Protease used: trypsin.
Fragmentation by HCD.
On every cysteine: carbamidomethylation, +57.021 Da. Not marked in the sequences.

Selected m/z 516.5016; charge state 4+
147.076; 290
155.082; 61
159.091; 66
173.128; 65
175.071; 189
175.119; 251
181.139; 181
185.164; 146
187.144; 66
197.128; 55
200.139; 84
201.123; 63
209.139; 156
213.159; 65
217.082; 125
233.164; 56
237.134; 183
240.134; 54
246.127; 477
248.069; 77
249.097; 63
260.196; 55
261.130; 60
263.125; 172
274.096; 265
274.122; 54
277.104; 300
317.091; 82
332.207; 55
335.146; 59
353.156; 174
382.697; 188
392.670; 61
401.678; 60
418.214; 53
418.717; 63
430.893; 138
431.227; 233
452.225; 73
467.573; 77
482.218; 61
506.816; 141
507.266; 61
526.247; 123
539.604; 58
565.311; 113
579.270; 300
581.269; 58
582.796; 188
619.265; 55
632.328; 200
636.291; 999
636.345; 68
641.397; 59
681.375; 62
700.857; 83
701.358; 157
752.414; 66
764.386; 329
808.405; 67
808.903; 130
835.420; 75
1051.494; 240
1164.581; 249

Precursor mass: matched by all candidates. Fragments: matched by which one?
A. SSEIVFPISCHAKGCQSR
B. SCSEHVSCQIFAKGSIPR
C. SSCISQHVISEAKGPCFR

SSCISQHVISEAKGPCFR, candidate C.

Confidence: 99%
Peak assignments:
175.119 y1
482.218 y3
579.270 y4
636.291 y5
764.386 y6
382.697 y6^2
835.420 y7
418.214 y7^2
1051.494 y9
526.247 y9^2
1164.581 y10
582.796 y10^2
632.328 y11^2
700.857 y12^2
467.573 y12^3
808.405 y14^2
175.071 b2
581.269 b16^3
619.265 y5-NH3
317.091 b3-H2O
147.076 a2
155.082 internal GP
173.128 internal IS-CO
185.164 internal VI-CO
200.139 internal AK
201.123 internal IS
209.139 internal HV-CO
213.159 internal VI
217.082 internal SE
237.134 internal HV
246.127 internal CI-CO
248.069 internal SC
274.122 internal CI
335.146 internal SQH-H2O
353.156 internal SQH
452.225 internal SQHV
808.903 y14^2 isotope